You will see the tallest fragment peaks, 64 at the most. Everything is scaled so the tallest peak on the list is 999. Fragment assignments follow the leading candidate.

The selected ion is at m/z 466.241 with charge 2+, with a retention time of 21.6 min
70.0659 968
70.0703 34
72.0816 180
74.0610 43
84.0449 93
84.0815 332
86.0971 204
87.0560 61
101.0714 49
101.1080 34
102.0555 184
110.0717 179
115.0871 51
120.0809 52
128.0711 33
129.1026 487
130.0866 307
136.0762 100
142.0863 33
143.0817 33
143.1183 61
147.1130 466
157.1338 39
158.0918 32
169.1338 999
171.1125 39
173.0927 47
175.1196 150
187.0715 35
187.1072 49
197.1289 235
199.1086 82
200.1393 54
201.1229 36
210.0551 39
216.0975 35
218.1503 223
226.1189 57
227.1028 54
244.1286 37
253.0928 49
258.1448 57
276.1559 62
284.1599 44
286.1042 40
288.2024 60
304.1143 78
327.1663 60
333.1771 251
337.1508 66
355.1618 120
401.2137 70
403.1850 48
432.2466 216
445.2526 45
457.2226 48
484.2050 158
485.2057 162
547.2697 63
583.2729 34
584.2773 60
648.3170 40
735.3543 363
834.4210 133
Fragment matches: 169.1338 is a2, 70.0659 is imm P, 129.1026 is y1-H2O, 147.1130 is y1, 735.3543 is y7, 84.0815 is imm K-NH3, 130.0866 is y1-NH3, 333.1771 is y3, 197.1289 is b2, 432.2466 is y4, 102.0555 is imm E, 72.0816 is imm V, 834.4210 is y8, 84.0449 is imm E-H2O, 304.1143 is internal STD, 547.2697 is y5, 276.1559 is y2, 258.1448 is y2-H2O, 187.1072 is internal VS, 403.1850 is internal VSTD, 284.1599 is b3, 74.0610 is imm T, 648.3170 is y6, 286.1042 is internal STD-H2O, 187.0715 is internal GE, 101.1080 is imm K
Assignment: PVSTDVGEK - 99%
Mods: none
Calculated monoisotopic mass: 930.4658 Da
Share of listed intensity explained: 68%
Protein: Cell division control protein 42 homolog (cdc-42, Q05062)
Residues: 136-144
Species: Caenorhabditis elegans
Neutral mass: 930.467 Da

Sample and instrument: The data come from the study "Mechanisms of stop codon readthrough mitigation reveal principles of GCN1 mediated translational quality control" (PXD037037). The study covers Caenorhabditis elegans and Homo sapiens. Protease used: trypsin. Instrument and fragmentation method: Q Exactive HF, HCD.